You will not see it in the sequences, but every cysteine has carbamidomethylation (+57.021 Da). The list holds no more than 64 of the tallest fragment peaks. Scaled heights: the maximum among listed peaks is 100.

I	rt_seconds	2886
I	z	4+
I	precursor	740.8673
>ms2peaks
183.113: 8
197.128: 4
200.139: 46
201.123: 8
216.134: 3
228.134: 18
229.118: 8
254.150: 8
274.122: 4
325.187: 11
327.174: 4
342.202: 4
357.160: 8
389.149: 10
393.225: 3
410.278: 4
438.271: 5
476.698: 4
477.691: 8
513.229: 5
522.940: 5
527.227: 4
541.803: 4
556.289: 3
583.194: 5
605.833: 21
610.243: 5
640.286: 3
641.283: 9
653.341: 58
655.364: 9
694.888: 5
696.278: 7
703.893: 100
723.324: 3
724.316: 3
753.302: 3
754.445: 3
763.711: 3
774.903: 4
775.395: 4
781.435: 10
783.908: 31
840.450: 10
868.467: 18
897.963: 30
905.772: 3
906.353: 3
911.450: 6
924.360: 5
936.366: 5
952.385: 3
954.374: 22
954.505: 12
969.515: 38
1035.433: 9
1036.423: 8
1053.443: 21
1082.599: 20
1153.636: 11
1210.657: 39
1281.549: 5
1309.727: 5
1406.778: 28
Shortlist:
1. NLDSELSGNVIDLCPVGALTSKPYAFR + an aluminium ion in place of three protons (+23.958 Da) (site open) - probable, 90%
From protein: NADH-ubiquinone oxidoreductase 78 kDa subunit, mitochondrial (CTHT_0005960, G0RYA1); Residues: 225-251; Observed mass: 2959.440 Da
Peak labels: 183.113 = internal LS-H2O | 197.128 = internal PV | 200.139 = a2+ | 201.123 = internal LS | 216.134 = internal SK | 228.134 = b2+ | 229.118 = internal LD | 254.150 = internal PVG | 274.122 = internal LC | 325.187 = internal PVGA | 327.174 = y5++ | 342.202 = internal IDL | 357.160 = internal CPV | 389.149 = internal DLC | 393.225 = y3+ | 438.271 = internal PVGAL | 522.940 = y14+++ | 541.803 = y9++ | 556.289 = y4+ | 583.194 = b5+ | 605.833 = y11++ | 653.341 = y5+ | 655.364 = y12++ | 694.888 = y13-H2O++ | 696.278 = b6+ | 703.893 = y13++ | 774.903 = y14-H2O++ | 775.395 = y14-NH3++ | 781.435 = y6+ | 783.908 = y14++ | 840.450 = y15++ | 868.467 = y7+ | 897.963 = y16++ | 936.366 = b9-H2O+ | 954.374 = b9+ | 954.505 = y17++ | 969.515 = y8+ | 1035.433 = b10-H2O+ | 1036.423 = b10-NH3+ | 1053.443 = b10+ | 1082.599 = y9+ | 1153.636 = y10+ | 1210.657 = y11+ | 1281.549 = b12+ | 1309.727 = y12+ | 1406.778 = y13+

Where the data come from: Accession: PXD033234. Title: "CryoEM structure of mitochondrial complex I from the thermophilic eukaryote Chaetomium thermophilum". The biological material was derived from Thermochaetoides thermophila. Experimental condition: material: purified mitochondrial complex I. Peptides were produced with trypsin as the protease. MS2 spectra: HCD, acquired on Orbitrap Fusion Lumos.